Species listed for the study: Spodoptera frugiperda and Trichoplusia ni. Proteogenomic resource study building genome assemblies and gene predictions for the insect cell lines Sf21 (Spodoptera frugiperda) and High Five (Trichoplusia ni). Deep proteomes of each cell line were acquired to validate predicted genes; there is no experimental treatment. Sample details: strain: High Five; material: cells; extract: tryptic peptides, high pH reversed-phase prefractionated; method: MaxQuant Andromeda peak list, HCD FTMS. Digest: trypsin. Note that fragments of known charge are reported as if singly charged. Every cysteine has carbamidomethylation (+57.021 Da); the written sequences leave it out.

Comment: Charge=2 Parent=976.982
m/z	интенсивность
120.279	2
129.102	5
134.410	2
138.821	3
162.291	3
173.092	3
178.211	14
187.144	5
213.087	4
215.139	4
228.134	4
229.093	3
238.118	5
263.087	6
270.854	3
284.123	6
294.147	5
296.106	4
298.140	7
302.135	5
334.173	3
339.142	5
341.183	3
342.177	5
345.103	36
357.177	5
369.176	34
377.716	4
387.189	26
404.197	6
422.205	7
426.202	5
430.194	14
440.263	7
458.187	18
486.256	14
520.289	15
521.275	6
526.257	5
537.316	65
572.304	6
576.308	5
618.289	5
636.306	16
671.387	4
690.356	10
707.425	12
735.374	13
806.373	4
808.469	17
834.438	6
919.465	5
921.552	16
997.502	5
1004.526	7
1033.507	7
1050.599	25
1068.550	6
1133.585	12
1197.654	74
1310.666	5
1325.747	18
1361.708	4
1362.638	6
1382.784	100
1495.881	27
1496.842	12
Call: ETALNNLEAYVVDVQM(+15.99)K (0.90)
Neutral mass: 1951.949 Da
What each peak is: 294.147 = y2 +M(+15.99)K; 422.205 = y3 +Q; 521.275 = y4 +V; 636.306 = y5 +D; 735.374 = y6 +V; 834.438 = y7 +V; 997.502 = y8 +Y; 1068.550 = y9 +A; 1310.666 = y11 +LE; 302.135 = b3 +ETA; 129.102 = y1-H2O; 404.197 = y3-H2O; 572.304 = y5-CH4SO; 618.289 = y5-H2O; 526.257 = y9-NH3++; 1133.585 = y10-CH4SO; 213.087 = b2-H2O; 284.123 = b3-H2O